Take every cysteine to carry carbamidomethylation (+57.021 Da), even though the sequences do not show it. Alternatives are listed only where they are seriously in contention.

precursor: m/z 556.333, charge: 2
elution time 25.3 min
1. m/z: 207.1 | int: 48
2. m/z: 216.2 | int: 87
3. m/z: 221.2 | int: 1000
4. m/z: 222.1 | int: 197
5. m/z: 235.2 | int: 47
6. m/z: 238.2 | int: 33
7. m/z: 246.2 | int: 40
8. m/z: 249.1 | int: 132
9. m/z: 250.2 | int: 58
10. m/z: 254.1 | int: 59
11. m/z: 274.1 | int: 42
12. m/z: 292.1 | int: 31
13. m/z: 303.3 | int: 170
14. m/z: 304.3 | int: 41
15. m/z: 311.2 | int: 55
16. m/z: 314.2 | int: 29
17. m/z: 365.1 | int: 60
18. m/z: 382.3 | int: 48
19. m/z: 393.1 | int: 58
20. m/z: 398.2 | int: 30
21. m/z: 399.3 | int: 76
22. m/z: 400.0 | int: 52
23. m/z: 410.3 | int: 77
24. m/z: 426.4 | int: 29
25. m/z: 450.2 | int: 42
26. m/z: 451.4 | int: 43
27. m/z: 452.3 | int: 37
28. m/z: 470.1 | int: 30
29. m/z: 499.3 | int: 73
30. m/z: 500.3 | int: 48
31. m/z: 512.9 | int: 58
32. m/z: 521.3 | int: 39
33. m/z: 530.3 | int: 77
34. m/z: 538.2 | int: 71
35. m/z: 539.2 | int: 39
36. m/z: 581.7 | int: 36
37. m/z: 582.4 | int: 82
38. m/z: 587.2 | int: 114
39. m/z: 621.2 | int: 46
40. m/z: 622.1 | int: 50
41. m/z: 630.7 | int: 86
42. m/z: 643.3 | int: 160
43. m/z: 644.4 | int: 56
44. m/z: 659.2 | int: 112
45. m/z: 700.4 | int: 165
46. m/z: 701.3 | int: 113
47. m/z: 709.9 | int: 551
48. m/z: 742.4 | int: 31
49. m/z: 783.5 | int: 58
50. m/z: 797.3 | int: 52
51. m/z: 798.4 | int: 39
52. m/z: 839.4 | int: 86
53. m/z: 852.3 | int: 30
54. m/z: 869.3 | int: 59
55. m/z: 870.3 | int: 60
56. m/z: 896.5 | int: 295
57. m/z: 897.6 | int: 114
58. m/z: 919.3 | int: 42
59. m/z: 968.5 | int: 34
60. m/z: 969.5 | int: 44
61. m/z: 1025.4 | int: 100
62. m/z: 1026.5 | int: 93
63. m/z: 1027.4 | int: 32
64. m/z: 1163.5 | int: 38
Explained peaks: 216.2: b2, 246.2: y2, 398.2: y4-H2O, 399.3: y4-NH3, 512.9: y10++, 530.3: y5, 582.4: b6, 643.3: y6, 644.4: y6 isotope, 742.4: y7, 839.4: y8, 896.5: y9, 897.6: y9 isotope
First choice: SKGPVINGLAR 0.99
Chemical formula: C48H86N16O14; Matched intensity: 20%; Bond coverage: 7 of 10; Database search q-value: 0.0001; Protein: Bifunctional oligoribonuclease and PAP phosphatase NrnA (nrnA, O34600); Protein positions: 267-277; Species: Bacillus subtilis; Residues the ladder does not order: N7-L9, A10-R11

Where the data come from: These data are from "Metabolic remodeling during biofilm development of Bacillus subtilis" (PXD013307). Sampled organism(s): Bacillus subtilis subsp. subtilis NCIB 3610 = ATCC 6051 = DSM 10. Recorded for this sample: strain: NCIB 3610; material: pellicle biofilm cells; time: 32 h. Cleaved with trypsin. How were the ions fragmented? By HCD. Fragment m/z values are accurate only to about 0.5.